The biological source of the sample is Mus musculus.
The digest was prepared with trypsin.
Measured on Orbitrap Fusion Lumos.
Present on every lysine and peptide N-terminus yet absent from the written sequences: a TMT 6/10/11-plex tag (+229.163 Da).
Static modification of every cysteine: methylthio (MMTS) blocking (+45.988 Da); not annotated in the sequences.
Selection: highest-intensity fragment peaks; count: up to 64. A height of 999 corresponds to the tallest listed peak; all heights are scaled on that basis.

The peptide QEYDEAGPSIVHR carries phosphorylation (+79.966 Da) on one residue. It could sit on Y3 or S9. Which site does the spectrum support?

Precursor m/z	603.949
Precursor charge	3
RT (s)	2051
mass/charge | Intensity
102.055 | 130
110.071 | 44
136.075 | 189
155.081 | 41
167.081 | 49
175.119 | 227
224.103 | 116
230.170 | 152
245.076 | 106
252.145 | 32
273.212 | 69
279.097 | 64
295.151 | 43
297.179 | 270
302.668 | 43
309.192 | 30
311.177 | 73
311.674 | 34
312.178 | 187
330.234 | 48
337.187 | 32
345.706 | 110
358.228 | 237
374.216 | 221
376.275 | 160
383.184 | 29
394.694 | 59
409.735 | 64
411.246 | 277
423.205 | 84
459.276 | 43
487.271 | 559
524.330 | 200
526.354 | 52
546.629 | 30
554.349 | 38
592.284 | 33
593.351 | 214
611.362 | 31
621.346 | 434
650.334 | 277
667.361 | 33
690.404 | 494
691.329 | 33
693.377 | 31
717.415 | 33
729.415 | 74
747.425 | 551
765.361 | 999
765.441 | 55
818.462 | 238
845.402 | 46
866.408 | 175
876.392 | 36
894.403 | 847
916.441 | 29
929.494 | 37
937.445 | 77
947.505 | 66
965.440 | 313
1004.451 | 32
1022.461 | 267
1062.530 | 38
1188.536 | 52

The site is S9: QEYDEAGPS(+79.97)IVHR. Localization to S9 is in line with b4 at 765.361, b5 at 894.403 and b6 at 965.440; localization to Y3 is not.

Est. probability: 99%
Interpreted peaks: 175.119 = y1, 312.178 = y2, 411.246 = y3, 524.330 = y4, 691.329 = y5, 394.694 = y6^2, 845.402 = y7, 423.205 = y7^2, 916.441 = y8, 358.228 = b1, 487.271 = b2, 650.334 = b3, 765.361 = b4, 894.403 = b5, 965.440 = b6, 1022.461 = b7, 295.151 = y2-NH3, 593.351 = y5-H3PO4, 297.179 = y5-H3PO4^2, 690.404 = y6-H3PO4, 345.706 = y6-H3PO4^2, 747.425 = y7-H3PO4, 374.216 = y7-H3PO4^2, 818.462 = y8-H3PO4, 409.735 = y8-H3PO4^2, 947.505 = y9-H3PO4, 1062.530 = y10-H3PO4, 876.392 = b5-H2O, 1004.451 = b7-H2O, 1188.536 = b9-H3PO4, 330.234 = a1, 459.276 = a2, 866.408 = a5, 937.445 = a6, 155.081 = internal GP, 245.076 = internal DE, 279.097 = internal YD, 102.055 = immonium E, 110.071 = immonium H, 136.075 = immonium Y, 230.170 = tag ion